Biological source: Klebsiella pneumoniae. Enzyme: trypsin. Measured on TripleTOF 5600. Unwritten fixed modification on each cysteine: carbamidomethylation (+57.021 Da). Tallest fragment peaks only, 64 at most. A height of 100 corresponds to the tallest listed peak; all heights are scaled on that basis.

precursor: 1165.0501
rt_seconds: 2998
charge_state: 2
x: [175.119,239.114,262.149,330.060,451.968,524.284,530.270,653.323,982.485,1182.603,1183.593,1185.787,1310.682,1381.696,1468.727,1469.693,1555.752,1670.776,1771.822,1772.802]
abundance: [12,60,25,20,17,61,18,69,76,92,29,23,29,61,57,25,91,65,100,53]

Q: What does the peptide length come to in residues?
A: Peptide length = 21 residues.

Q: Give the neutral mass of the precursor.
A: 2328.086 Da. Working: subtract the proton mass 1.00728 from the m/z, then multiply by 2.

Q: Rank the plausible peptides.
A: FATTHTDSSAQTVSLEEYVSR 0.99

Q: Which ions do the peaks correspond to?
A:
| m/z | ion |
|---|---|
| 175.12 | y1 |
| 239.11 | internal-TH |
| 262.15 | y2 |
| 524.28 | y4 |
| 653.32 | y5 |
| 982.49 | y8 |
| 1182.60 | y10 |
| 1310.68 | y11 |
| 1381.70 | y12 |
| 1468.73 | y13 |
| 1555.75 | y14 |
| 1670.78 | y15 |
| 1771.82 | y16 |